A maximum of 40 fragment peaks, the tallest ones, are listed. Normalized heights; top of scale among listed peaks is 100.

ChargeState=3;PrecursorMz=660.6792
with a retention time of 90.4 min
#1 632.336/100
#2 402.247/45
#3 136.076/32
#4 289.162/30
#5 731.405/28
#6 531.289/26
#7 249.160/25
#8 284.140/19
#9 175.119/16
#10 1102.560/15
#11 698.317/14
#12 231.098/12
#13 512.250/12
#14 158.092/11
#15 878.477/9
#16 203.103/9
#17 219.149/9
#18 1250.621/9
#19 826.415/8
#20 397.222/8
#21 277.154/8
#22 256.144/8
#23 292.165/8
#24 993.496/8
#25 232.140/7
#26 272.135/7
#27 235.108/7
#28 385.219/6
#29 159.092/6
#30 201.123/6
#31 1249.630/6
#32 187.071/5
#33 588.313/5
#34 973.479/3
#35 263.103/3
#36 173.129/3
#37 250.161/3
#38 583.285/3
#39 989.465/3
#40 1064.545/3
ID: IYKPWLDADFVTELGGR (firm)
Elemental formula: C93H138N22O26
Calculated monoisotopic mass: 1979.0153 Da
Explained intensity: 93%
Neutral mass: 1979.016 Da
Order not shown by the fragments: I1-Y2, K3-D7
Annotated peaks:
136.076 imm. Y
158.092 y1-NH3
159.092 imm. W
173.129 int. VT-CO
175.119 y1
187.071 int. DA
201.123 int. VT
203.103 int. TE-CO
231.098 int. TE
232.140 y2
235.108 int. DF-CO
249.160 a2
256.144 int. PW-CO
263.103 int. DF
272.135 y3-NH3
277.154 b2
284.140 int. PW
289.162 y3
292.165 int. YK
385.219 y4-NH3
397.222 int. PWL
402.247 y4
512.250 int. PWLD
531.289 y5
583.285 int. PWLDA
632.336 y6
698.317 int. PWLDAD
731.405 y7
878.477 y8
993.496 y9
1064.545 y10
1102.560 b9
1249.630 b10

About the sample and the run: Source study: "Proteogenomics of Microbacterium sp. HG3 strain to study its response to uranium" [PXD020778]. Sample source (organism): Microbacterium sp. Sample conditions: strain: HG3. Digestion protease: trypsin. The mass spectrometer used for acquisition was Q Exactive HF.